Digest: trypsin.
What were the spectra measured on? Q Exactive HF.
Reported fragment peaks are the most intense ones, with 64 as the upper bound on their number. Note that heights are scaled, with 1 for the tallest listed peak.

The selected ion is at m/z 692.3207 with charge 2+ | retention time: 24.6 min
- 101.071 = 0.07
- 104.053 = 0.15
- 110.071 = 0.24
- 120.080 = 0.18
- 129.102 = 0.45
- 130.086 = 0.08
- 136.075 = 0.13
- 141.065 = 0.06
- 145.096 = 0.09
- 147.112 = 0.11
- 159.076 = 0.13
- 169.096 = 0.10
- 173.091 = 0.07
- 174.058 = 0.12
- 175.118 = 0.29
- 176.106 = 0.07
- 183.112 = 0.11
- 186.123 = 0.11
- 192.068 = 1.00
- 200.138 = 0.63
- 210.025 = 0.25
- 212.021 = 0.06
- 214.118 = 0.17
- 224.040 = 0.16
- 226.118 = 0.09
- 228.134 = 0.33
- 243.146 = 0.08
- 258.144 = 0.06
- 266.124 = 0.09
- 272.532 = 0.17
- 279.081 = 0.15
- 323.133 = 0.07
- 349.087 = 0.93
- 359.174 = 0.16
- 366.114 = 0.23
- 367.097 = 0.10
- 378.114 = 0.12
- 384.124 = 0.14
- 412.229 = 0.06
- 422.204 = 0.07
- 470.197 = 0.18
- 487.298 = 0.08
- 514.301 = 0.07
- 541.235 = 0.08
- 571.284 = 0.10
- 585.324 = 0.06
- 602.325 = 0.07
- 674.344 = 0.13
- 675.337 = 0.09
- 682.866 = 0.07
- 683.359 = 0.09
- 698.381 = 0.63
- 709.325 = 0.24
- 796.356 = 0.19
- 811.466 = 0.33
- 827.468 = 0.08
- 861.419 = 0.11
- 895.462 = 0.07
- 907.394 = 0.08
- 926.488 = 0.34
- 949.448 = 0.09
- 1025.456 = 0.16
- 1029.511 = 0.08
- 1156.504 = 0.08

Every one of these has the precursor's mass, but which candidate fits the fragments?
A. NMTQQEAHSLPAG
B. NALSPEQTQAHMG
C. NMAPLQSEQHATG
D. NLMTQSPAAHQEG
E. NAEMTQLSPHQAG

Best fit: D
b and y ions matched: 0 for A, 0 for B, 0 for C, 8 for D and 0 for E.

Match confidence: 99%
Fragment matches: 470.20 y4, 541.24 y5 +A, 709.33 y7 +PA, 796.36 y8 +S, 1025.46 y10 +TQ, 1156.50 y11 +M, 228.13 b2 +NL, 359.17 b3 +M, 907.39 y9-17, 200.14 a2, 101.07 immonium Q, 104.05 immonium M, 110.07 immonium H
Further peaks fit a co-eluting peptide: VNNKDLPSPIER (2+), giving 175.12 y1, 214.12 b2, 571.28 b5, 698.38 y6, 811.47 y7, 926.49 y8